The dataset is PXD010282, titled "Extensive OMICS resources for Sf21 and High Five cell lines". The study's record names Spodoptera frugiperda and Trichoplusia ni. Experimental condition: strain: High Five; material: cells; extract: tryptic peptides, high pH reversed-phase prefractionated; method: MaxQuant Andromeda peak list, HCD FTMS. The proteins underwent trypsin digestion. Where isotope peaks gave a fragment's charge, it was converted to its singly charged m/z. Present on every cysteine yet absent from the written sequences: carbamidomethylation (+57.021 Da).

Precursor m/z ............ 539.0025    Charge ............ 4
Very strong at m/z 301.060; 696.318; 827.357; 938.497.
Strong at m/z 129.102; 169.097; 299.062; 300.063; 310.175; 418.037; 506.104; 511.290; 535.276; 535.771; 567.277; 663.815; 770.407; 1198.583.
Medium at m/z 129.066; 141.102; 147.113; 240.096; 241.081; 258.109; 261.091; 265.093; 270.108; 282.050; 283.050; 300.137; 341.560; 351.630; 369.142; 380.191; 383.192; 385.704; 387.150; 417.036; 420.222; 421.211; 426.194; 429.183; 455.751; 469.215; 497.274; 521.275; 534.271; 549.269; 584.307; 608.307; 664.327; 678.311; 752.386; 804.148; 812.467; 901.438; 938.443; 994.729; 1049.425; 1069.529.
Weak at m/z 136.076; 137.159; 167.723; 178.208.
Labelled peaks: 147.113: y1 +K, 310.175: y2 +Y, 567.277: y4 +EQ, 696.318: y5 +E, 827.357: y6 +M, 770.407: b7, 385.704: b7²⁺, 938.497: b9 +PA, 1069.529: b10 +M, 535.276: b10²⁺, 1198.583: b11 +E, 663.815: b12²⁺ +Q, 129.102: y1-H2O, 420.222: y3-H2O, 421.211: y3-NH3, 549.269: y4-H2O, 678.311: y5-H2O, 469.215: y7-H2O²⁺, 584.307: b5-H2O, 752.386: b7-H2O, 141.102: int(PA-CO), 169.097: int(PA), 240.096: int(EQ-H2O), 258.109: int(EQ), 261.091: int(ME), 300.137: int(PAM), 369.142: int(EEQ-H2O), 387.150: int(EEQ), 429.183: int(PAME), 136.076: imm(Y)
Proposed sequence: KTDKEPAPAMEQMEEQYK
Estimated confidence: 99%
PTMs: none
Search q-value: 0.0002
From protein: Chromatin assembly factor 1 subunit B (LOC113497710, A0A7E5VXY1)
Position in protein: 96-113
Measured neutral mass: 2151.981 Da